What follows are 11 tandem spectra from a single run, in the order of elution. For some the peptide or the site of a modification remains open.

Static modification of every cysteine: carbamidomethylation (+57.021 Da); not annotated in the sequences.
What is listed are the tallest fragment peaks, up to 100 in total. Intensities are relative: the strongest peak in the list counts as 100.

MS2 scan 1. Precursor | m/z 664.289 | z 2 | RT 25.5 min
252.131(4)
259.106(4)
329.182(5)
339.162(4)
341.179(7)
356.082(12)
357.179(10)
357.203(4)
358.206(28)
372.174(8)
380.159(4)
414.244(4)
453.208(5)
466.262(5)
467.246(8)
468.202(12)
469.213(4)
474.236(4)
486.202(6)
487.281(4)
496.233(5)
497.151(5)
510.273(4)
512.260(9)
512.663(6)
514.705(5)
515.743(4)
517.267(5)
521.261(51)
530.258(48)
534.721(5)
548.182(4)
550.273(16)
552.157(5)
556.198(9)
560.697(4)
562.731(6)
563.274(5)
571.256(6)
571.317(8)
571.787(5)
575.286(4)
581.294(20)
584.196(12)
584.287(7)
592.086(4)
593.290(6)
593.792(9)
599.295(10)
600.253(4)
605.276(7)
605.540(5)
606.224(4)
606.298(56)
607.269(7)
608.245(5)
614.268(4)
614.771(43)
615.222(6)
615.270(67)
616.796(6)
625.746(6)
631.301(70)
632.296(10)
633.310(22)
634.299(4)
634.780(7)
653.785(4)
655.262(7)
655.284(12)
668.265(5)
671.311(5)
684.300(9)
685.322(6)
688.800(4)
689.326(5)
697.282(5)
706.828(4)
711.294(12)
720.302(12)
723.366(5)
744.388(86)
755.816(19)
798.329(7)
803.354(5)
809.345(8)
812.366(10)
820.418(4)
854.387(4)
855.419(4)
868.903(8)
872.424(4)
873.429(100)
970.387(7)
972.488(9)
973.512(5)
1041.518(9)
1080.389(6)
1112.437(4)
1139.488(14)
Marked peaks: 358.206: y3 +PNK, 530.258: y5 +GD, 631.301: y6 +T, 744.388: y7 +L, 873.429: y8 +E, 972.488: y9 +V, 1139.488: y10 +S[Phospho], 356.082: b3 +STS[Phospho], 584.196: b5 +VE, 697.282: b6 +L, 798.329: b7 +T, 970.387: b9 +GD, 341.179: y3-NH3, 614.268: y6-NH3, 855.419: y8-H2O, 1041.518: y10-H3PO4, 521.261: y10-H3PO4(2+), 571.787: y11-H3PO4(2+), 357.179: b4-H3PO4, 599.295: b6-H3PO4, 556.198: a5, 655.284: precursor-H2O(2+)
Suggested sequence: STS[Phospho]VELTGDPNK 98%

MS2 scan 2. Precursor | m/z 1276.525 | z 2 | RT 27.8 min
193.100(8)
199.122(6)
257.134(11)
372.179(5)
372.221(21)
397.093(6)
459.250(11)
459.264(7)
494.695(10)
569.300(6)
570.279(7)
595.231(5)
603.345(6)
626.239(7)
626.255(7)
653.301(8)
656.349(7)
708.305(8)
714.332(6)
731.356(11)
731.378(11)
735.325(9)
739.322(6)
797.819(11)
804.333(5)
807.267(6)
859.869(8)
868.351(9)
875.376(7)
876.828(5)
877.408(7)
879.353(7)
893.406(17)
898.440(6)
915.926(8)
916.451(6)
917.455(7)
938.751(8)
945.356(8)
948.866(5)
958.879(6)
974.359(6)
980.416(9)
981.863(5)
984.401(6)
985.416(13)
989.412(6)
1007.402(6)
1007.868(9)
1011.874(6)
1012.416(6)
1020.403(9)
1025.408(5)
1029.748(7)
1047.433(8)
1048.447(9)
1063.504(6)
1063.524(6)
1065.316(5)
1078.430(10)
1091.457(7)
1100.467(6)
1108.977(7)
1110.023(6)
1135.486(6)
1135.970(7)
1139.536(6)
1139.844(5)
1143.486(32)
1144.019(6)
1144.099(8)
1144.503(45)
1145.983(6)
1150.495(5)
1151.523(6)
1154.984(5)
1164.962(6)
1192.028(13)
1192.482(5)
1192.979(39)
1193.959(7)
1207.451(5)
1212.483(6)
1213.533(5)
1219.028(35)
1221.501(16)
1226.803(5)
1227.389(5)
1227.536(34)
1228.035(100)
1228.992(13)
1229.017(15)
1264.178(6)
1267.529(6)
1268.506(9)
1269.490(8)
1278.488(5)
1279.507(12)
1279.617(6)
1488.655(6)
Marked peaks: 372.221: y3 +PQK, 459.250: y4 +S, 731.378: y7 +GSQ, 916.451: y9 +GQ, 1063.524: y10 +F, 1192.482: y21(2+), 893.406: b8, 569.300: y5-H2O, 570.279: y5-NH3, 656.349: y6-H2O, 714.332: y7-NH3, 898.440: y9-H2O, 1143.486: y21-H3PO4(2+), 1192.028: y22-H3PO4(2+), 875.376: b8-H2O, 1047.433: b10-H2O, 974.359: b18-H2O(2+), 1227.536: precursor-H3PO4(2+), 1267.529: precursor-H2O(2+), 372.179: internal-EEL, 917.455: y9 iso1
Suggested sequence: APSEEELHGDQT[Phospho]DFGQGSQSPQK 70% / APSEEELHGDQTDFGQGS[Phospho]QSPQK 10% / APSEEELHGDQTDFGQGSQS[Phospho]PQK 5%

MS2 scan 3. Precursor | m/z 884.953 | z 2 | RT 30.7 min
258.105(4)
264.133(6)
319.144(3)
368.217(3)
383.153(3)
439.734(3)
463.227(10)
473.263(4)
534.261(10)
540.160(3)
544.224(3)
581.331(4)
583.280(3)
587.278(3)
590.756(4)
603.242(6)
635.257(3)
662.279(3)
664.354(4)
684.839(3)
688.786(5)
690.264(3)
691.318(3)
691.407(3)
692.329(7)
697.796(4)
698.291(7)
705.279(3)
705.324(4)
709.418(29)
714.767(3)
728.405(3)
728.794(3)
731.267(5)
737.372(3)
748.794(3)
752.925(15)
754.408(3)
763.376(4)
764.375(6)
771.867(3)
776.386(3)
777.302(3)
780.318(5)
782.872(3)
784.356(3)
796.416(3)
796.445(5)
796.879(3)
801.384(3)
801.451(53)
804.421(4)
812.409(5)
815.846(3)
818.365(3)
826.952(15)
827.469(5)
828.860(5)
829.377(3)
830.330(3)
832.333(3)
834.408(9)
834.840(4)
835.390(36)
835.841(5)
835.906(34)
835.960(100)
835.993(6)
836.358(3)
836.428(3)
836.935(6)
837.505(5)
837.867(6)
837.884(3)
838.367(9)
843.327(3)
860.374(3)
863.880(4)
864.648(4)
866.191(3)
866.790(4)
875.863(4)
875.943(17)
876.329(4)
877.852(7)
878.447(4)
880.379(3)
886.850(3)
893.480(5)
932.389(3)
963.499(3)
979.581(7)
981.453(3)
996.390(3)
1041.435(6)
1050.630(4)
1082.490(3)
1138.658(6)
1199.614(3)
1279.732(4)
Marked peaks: 709.418: y7, 837.505: y8 +K, 979.581: y10 +AA, 1050.630: y11 +A, 1279.732: y14 +AAS, 752.925: y17(2+) +PGA, 801.451: y18(2+) +P, 932.389: b11, 776.386: b17(2+), 691.407: y7-H2O, 264.133: b3-H3PO4, 463.227: b6-H3PO4, 534.261: b7-H3PO4, 692.329: b9-H3PO4, 763.376: b10-H3PO4, 843.327: b10-H2O, 834.408: b11-H3PO4, 835.960: precursor-H3PO4(2+), 875.943: precursor-H2O(2+)
Suggested sequence: S[Phospho]PPGAAASAAAKPPPLSAK 99%

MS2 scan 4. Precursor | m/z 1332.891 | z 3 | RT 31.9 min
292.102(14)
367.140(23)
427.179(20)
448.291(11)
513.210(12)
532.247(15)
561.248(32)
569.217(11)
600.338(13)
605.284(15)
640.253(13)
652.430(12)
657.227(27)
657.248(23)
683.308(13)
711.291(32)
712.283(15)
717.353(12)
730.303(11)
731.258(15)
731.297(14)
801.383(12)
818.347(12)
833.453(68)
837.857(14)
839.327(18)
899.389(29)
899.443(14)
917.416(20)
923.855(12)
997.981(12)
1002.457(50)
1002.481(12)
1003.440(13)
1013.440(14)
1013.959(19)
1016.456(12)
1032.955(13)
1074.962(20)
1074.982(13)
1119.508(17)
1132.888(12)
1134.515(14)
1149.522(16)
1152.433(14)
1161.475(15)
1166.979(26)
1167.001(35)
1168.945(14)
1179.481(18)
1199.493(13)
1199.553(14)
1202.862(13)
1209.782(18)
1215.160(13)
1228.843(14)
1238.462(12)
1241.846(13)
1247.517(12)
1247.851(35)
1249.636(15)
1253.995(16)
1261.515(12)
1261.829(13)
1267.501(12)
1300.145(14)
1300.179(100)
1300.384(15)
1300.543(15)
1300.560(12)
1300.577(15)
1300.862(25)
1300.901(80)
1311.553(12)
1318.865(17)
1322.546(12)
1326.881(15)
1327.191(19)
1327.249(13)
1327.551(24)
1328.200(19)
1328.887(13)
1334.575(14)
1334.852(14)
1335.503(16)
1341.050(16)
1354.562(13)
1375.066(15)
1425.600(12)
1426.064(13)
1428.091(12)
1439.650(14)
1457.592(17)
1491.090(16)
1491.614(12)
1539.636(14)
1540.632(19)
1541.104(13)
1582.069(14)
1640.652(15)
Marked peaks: 605.284: y5, 1134.515: y10, 1425.600: y25(2+), 1540.632: y27(2+) +TE, 818.347: b9, 917.416: b10 +V, 1002.457: y9-H2O, 1003.440: y9-NH3, 1491.614: y27-H3PO4(2+), 427.179: b4-H2O, 1326.881: precursor-H2O(3+), 1327.191: precursor-NH3(3+)
Suggested sequence: EEVSGSSAAVTENADS[Phospho]DRISDEANSNFNQGTENEQSK 20% / EEVSGSSAAVTENADSDRIS[Phospho]DEANSNFNQGTENEQSK 15% / EEVSGSSAAVTENADSDRISDEANS[Phospho]NFNQGTENEQSK 15%

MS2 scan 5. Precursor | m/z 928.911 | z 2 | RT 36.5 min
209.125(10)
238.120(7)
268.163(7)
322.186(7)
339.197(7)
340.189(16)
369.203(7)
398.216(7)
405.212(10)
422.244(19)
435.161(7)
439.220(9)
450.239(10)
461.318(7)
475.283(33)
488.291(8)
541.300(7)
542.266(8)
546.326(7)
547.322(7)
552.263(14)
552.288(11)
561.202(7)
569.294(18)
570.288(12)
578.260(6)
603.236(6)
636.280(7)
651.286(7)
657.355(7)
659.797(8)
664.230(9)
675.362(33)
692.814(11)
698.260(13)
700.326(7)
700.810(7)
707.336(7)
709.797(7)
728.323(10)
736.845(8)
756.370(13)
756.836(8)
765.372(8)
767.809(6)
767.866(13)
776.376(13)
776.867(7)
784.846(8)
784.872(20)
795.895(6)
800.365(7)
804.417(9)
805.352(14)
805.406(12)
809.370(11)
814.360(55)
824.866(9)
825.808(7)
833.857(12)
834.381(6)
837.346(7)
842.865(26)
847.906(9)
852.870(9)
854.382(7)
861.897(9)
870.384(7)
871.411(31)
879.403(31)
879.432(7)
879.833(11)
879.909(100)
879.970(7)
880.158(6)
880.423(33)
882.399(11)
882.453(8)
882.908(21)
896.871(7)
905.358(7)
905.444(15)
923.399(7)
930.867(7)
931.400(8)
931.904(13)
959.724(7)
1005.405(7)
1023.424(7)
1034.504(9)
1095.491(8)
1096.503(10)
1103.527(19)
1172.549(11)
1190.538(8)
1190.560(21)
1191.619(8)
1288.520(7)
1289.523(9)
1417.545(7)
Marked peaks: 475.283: y4, 546.326: y5 +A, 675.362: y6 +E, 804.417: y7 +E, 905.444: y8 +T, 1034.504: y9 +E, 1288.520: y11 +SS[Phospho], 1417.545: y12 +E, 814.360: y14(2+) +PL, 842.865: y15(2+) +G, 569.294: b6, 657.355: y6-H2O, 1103.527: y10-H3PO4, 552.263: y10-H3PO4(2+), 1190.560: y11-H3PO4, 756.836: y13-H2O(2+), 765.372: y14-H3PO4(2+), 805.352: y14-H2O(2+), 833.857: y15-H2O(2+), 422.244: b5-H2O, 854.382: b9-H3PO4, 879.909: precursor-H3PO4(2+), 268.163: internal-GPL, 1289.523: y11 iso1
Suggested sequence: TAGPLESS[Phospho]ETEEASQLK 70% / TAGPLES[Phospho]SETEEASQLK 25%

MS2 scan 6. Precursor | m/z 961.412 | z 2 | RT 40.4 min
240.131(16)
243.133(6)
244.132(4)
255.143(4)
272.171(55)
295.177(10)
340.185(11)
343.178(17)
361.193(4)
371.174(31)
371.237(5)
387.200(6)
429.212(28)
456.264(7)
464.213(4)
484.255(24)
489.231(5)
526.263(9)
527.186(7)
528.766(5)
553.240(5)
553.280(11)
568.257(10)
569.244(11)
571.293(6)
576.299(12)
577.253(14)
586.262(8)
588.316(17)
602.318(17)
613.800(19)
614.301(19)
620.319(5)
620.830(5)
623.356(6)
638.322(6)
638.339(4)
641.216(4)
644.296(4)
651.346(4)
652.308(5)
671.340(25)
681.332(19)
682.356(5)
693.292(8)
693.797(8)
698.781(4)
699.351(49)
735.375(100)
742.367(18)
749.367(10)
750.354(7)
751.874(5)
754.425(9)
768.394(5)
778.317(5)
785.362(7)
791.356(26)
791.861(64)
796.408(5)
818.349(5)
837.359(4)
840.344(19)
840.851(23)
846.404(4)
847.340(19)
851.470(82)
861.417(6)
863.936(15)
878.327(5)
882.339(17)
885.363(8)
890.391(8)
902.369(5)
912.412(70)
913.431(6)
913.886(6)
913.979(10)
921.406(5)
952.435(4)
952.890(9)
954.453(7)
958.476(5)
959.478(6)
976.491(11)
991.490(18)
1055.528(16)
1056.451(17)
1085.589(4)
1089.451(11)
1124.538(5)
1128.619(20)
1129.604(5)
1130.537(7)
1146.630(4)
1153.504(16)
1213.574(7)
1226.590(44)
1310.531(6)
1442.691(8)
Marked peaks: 272.171: y2 +PR, 387.200: y3 +D, 638.322: y6 +PPG, 735.375: y7 +P, 902.369: y8 +S[Phospho], 1056.451: y10 +PG, 1153.504: y11 +P, 577.253: y11(2+), 840.344: y15(2+), 243.133: b2 +LE, 340.185: b3 +P, 602.318: b5 +VY, 255.143: y2-NH3, 620.319: y6-H2O, 861.417: y9-H3PO4, 958.476: y10-H3PO4, 1055.528: y11-H3PO4, 693.292: y13-H3PO4(2+), 791.356: y15-H3PO4(2+), 671.340: b6-H3PO4, 768.394: b7-H3PO4, 1089.451: b10-H3PO4, 912.412: precursor-H3PO4(2+), 952.890: precursor-NH3(2+), 464.213: internal-PPPGD, 489.231: internal-EPVY, 527.186: internal-PVYS[Phospho], 693.797: y13-H3PO4(2+) iso1, 840.851: y15(2+) iso1
Suggested sequence: LEPVYS[Phospho]PPGS[Phospho]PPPGDPR 99%

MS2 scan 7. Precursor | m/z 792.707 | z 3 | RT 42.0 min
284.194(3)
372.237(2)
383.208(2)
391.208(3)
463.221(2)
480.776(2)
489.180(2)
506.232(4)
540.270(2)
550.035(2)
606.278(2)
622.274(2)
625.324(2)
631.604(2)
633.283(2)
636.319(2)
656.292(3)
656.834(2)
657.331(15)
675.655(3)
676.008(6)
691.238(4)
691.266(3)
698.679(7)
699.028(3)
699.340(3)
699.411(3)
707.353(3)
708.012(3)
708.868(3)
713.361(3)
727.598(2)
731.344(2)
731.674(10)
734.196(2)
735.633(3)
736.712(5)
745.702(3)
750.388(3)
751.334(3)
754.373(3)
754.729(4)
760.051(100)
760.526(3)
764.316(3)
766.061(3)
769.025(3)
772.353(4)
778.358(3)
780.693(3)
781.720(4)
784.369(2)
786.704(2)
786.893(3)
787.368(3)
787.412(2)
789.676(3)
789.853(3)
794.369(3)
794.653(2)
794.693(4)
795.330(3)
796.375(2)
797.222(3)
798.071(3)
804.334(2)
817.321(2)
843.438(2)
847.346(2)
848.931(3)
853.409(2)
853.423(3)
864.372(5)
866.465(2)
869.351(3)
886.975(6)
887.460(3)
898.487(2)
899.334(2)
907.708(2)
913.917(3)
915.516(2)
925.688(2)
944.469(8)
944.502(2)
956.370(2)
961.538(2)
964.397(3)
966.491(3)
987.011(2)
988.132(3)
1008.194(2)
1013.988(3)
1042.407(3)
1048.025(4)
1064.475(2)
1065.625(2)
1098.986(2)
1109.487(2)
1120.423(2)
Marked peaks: 699.411: y6, 656.834: y12(2+), 713.361: y13(2+) +I, 786.893: y14(2+) +F, 843.438: y15(2+) +I, 886.975: y16(2+) +S, 944.469: y17(2+) +D, 489.180: b4, 691.238: b6 +DS, 804.334: b7 +I, 1064.475: b9 +FI, 391.208: b4-H3PO4, 506.232: b5-H3PO4, 853.423: b8-H3PO4, 966.491: b9-H3PO4, 760.051: precursor-H3PO4(3+), 786.704: precursor-H2O(3+)
Suggested sequence: ALS[Phospho]HDSIFIPESGQDATRPVR 90%

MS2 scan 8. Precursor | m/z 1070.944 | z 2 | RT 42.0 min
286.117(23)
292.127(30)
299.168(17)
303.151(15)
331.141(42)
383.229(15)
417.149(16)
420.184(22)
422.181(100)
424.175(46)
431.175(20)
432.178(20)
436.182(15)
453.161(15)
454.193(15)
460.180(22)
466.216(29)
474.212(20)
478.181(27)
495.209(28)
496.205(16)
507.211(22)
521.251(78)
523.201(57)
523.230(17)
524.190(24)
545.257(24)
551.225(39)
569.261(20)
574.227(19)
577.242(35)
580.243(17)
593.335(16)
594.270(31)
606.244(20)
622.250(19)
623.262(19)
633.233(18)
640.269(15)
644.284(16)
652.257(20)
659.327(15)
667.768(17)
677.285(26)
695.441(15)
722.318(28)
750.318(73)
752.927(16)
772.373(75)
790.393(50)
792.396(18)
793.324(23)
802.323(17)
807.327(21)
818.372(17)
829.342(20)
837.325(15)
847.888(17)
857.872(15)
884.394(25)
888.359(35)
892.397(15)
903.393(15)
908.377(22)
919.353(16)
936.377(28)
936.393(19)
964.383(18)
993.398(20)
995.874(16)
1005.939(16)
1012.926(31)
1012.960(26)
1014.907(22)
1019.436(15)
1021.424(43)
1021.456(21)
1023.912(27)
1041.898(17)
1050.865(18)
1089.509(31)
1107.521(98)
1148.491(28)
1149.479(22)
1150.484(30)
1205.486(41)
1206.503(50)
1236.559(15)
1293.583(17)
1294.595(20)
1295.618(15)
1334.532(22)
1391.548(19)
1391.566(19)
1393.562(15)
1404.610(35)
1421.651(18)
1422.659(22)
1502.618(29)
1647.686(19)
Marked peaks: 422.181: y3 +SCR, 521.251: y4 +V, 888.359: y7 +SS[Phospho]L, 1148.491: y9 +PY, 1205.486: y10 +G, 1334.532: y11 +E, 667.768: y11(2+), 1391.566: y12 +G, 1647.686: y15 +GAQ, 1021.424: y18(2+) +CAY, 331.141: b3 +VCA, 551.225: b5 +YG, 622.250: b6 +A, 750.318: b7 +Q, 807.327: b8 +G, 936.393: b9 +E, 993.398: b10 +G, 790.393: y7-H3PO4, 1107.521: y10-H3PO4, 1236.559: y11-H3PO4, 1293.583: y12-H3PO4, 1421.651: y13-H3PO4, 1502.618: y13-NH3, 892.397: y17-H3PO4(2+), 919.353: b9-NH3, 303.151: a3, 523.230: a5, 594.270: a6, 292.127: internal-AYG, 420.184: internal-YGAQ, 1294.595: y12-H3PO4 iso1, 1422.659: y13-H3PO4 iso1
Suggested sequence: VCAYGAQGEGPYSS[Phospho]LVSCR 60% / VCAYGAQGEGPYS[Phospho]SLVSCR 35%

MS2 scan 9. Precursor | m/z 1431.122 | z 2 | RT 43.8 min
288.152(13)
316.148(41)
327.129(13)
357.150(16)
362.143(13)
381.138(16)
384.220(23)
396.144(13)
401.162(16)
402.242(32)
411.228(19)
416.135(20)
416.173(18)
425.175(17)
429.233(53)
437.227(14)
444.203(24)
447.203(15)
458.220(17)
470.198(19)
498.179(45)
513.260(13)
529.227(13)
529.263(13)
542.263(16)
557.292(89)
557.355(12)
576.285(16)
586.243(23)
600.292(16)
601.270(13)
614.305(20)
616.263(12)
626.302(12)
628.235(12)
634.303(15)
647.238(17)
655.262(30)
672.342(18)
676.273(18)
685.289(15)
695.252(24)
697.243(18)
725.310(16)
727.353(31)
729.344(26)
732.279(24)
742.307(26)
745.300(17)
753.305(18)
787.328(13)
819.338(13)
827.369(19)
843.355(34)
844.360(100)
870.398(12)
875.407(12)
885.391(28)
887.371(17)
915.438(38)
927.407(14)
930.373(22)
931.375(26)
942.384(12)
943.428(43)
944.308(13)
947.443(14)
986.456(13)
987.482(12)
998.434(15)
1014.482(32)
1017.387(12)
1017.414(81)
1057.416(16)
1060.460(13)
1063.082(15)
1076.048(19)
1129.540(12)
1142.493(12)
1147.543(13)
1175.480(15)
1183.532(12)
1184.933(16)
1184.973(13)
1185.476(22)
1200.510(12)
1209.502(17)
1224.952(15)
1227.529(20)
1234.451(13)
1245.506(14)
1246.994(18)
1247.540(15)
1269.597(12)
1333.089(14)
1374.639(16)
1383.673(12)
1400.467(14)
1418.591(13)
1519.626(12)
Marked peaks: 425.175: y3 +T[Phospho]PK, 655.262: y5 +ET, 742.307: y6 +S, 843.355: y7 +T, 930.373: y8 +S, 1017.414: y9 +S, 1245.506: y11 +EV, 316.148: b3 +TDV, 429.233: b4 +I, 557.292: b5 +Q, 614.305: b6 +G, 729.344: b7 +D, 844.360: b8 +D, 943.428: b9 +V, 1014.482: b10 +A, 1200.510: b12 +DA, 1147.543: y11-H3PO4, 1227.529: y11-H2O, 875.407: y17-H3PO4(2+), 411.228: b4-H2O, 1183.532: b12-NH3, 288.152: a3, 915.438: a9, 401.162: internal-DDVA, 416.135: internal-QGDD
Suggested sequence: TDVIQGDDVADATSEVEVSSTSETT[Phospho]PK 95%

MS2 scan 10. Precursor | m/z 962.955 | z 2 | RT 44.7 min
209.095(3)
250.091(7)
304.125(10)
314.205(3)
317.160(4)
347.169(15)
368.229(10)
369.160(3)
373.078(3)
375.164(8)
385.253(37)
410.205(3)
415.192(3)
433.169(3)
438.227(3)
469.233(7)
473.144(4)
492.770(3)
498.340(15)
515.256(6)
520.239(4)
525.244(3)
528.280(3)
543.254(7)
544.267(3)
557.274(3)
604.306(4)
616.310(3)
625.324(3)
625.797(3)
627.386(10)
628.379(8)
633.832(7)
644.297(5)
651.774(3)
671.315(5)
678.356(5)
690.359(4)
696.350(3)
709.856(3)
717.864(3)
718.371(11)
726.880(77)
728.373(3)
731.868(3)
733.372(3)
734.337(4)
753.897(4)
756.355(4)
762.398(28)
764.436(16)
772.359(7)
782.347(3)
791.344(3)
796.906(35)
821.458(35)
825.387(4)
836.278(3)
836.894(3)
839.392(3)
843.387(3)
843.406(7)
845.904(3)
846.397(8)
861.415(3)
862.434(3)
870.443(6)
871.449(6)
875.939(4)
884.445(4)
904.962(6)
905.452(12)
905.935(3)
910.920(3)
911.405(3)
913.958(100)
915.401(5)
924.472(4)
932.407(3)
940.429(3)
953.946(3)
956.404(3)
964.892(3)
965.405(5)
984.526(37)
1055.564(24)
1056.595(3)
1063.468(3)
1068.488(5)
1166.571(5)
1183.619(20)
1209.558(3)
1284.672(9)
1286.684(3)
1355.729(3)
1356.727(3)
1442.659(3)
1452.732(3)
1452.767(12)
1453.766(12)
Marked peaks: 385.253: y3 +PLR, 498.340: y4 +I, 627.386: y5 +E, 764.436: y6 +H, 821.458: y7 +G, 984.526: y8 +Y, 492.770: y8(2+), 1055.564: y9 +A, 528.280: y9(2+), 1183.619: y10 +Q, 1284.672: y11 +T, 1355.729: y12 +A, 678.356: y12(2+), 1452.767: y13 +P, 726.880: y13(2+), 762.398: y14(2+) +A, 845.904: y15(2+) +S[Phospho], 473.144: b4, 368.229: y3-NH3, 633.832: y11-H2O(2+), 717.864: y13-H2O(2+), 718.371: y13-NH3(2+), 753.897: y14-NH3(2+), 796.906: y15-H3PO4(2+), 836.894: y15-H2O(2+), 870.443: y16-H3PO4(2+), 910.920: y16-NH3(2+), 304.125: b3-H3PO4, 375.164: b4-H3PO4, 543.254: b6-H3PO4, 644.297: b7-H3PO4, 772.359: b8-H3PO4, 843.406: b9-H3PO4, 1063.468: b11-H3PO4, 1442.659: b14-H3PO4, 913.958: precursor-H3PO4(2+), 953.946: precursor-H2O(2+), 1356.727: y12 iso1, 1453.766: y13 iso1
Suggested sequence: SFS[Phospho]APATQAYGHEIPLR 98%

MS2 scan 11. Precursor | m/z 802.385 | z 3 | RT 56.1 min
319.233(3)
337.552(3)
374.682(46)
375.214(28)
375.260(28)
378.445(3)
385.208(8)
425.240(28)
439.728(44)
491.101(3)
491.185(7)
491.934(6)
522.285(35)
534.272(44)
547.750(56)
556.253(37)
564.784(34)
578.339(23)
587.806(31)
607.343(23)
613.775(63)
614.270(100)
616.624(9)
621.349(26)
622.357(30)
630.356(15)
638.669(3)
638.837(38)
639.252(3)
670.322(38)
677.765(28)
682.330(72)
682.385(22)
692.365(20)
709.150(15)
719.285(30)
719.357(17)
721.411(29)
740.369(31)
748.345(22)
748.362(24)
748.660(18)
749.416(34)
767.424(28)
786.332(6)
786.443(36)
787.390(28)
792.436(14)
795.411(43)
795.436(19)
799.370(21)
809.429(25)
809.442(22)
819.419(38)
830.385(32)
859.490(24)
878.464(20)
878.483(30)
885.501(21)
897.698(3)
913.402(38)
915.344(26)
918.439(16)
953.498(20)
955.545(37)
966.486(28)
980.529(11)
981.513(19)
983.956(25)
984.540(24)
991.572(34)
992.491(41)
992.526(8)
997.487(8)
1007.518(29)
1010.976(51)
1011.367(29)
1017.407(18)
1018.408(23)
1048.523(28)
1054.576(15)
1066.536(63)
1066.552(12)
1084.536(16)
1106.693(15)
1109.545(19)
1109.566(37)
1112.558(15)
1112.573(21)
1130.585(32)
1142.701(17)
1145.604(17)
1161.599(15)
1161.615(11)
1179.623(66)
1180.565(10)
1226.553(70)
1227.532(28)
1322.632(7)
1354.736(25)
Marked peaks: 748.362: y6, 374.682: y6(2+), 915.344: y7 +S[Phospho], 1226.553: y10 +PLT, 613.775: y10(2+), 670.322: y11(2+) +L, 1010.976: y17(2+), 385.208: b4, 809.442: b8, 1066.536: b10 +QE, 1179.623: b11 +L, 918.439: y8-H3PO4, 556.253: y9-H2O(2+), 564.784: y10-H3PO4(2+), 692.365: b7-H2O, 1048.523: b10-H2O, 1161.615: b11-H2O, 425.240: internal-VPEV
Suggested sequence: STPVPEVVQELPLTS[Phospho]PVDDFR 85%

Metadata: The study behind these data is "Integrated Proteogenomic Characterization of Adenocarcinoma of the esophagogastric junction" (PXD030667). Sampled organism(s): Homo sapiens. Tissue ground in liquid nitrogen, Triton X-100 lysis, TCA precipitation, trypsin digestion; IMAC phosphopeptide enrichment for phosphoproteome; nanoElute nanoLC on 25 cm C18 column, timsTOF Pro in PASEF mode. Proteins were cut into peptides with trypsin.